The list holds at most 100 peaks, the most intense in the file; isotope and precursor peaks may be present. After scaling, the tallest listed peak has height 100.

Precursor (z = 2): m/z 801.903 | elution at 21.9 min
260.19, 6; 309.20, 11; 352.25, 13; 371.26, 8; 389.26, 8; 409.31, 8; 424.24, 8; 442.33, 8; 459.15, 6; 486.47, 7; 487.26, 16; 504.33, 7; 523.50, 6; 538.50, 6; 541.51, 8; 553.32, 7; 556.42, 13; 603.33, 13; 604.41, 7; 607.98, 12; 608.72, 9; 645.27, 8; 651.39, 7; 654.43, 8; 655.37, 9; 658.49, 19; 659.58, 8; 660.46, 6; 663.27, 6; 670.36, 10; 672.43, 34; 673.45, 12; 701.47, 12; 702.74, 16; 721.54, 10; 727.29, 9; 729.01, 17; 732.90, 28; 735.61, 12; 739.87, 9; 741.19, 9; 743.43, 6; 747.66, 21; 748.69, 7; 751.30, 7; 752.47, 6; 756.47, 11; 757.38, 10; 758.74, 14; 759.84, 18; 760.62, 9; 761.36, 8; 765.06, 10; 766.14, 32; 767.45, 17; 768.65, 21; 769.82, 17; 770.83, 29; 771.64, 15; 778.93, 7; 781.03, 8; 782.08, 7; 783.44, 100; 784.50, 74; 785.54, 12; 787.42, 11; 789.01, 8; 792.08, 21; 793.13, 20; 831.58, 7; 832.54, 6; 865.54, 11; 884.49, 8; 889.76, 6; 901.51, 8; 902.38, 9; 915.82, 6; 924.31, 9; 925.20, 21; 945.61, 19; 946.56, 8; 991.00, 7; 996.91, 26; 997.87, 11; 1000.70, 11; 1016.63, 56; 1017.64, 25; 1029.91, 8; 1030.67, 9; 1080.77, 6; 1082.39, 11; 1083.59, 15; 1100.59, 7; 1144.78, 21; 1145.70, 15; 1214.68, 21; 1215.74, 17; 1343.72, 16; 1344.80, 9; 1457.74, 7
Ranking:
- SGNEAKANEVVDEIK, 0.99
Mods: none; Formula: C66H111N19O27; Explained intensity: 29%; Bonds covered: 12 of 14; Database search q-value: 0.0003; Source protein: 3-oxoacyl-[acyl-carrier-protein] reductase FabG (fabG, P51831); Protein positions: 36-50; Protein's organism: Bacillus subtilis; Neutral mass: 1601.791 Da; Peptide ends: one end was not made by the enzyme; Order taken from the database: G2-N3, I14-K15
Peaks accounted for:
1016.63,y9
672.43,b13^2
1017.64,y9 isotope
1144.78,y10
1214.68,b12
945.61,y8
658.49,b7
1215.74,y11
1343.72,b13
1145.70,y10 isotope
758.74,y14^2
603.33,y5
1000.70,b10
1344.80,y12
608.72,y11^2
884.49,b9-NH3
371.26,b4-NH3
946.56,y8 isotope
659.58,b7 isotope
442.33,b5-NH3
389.26,y3
901.51,b9
486.47,y4-H2O
504.33,y4
831.58,y7
604.41,y5 isotope
459.15,b5
260.19,y2

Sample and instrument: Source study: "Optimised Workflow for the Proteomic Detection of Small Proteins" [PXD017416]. The material is from Bacillus subtilis subsp. subtilis str. 168. Sample details: strain: 168 trp+; material: cells (intracellular proteins); extract: Arg-C digest; method: LTQ Orbitrap Elite, CID. Acquired with CID fragmentation. Fragments were measured at unit resolution, so match them within 0.5 m/z.